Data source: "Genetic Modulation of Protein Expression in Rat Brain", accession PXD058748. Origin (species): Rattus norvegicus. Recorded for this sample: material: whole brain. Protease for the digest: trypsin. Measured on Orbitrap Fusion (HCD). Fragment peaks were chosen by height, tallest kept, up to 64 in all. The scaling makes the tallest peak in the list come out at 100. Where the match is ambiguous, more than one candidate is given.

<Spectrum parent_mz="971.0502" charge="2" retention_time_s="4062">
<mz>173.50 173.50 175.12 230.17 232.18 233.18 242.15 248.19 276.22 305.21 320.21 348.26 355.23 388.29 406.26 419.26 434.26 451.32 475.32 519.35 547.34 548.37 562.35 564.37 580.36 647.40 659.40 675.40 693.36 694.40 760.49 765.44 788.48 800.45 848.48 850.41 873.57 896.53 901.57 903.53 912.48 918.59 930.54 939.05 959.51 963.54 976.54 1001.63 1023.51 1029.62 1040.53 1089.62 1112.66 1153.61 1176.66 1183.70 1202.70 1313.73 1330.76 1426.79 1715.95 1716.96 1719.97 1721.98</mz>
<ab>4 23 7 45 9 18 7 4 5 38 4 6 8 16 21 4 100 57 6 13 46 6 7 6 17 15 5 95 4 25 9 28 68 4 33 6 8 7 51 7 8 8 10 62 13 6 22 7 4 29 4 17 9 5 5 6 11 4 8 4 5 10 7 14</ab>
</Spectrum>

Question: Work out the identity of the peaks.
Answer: 242.15 (internal-IQ); 305.21 (tag ion); 355.23 (internal-IQL); 406.26 (a1); 434.26 (b1); 451.32 (y1); 519.35 (a2); 547.34 (b2); 562.35 (y2-H2O); 580.36 (y2); 647.40 (a3); 675.40 (b3); 694.40 (y3); 760.49 (a4); 765.44 (y4); 788.48 (b4); 848.48 (y5-CH4SO); 873.57 (a5); 901.57 (b5); 912.48 (y5); 939.05 (prec-CH4SO 2+); 976.54 (y6-CH4SO); 1001.63 (a6); 1023.51 (y6-NH3); 1029.62 (b6); 1040.53 (y6); 1089.62 (y7-CH4SO); 1112.66 (b7-CH4SO); 1153.61 (y7); 1176.66 (b7); 1183.70 (b8-CH4SO); 1202.70 (y8-CH4SO); 1330.76 (y9-CH4SO); 1426.79 (b10-CH4SO)

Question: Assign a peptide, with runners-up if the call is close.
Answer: (tmtpro)-EIQLLQM(ox)ANEK(tmtpro)
Match confidence: secure, 99%
Other contenders: none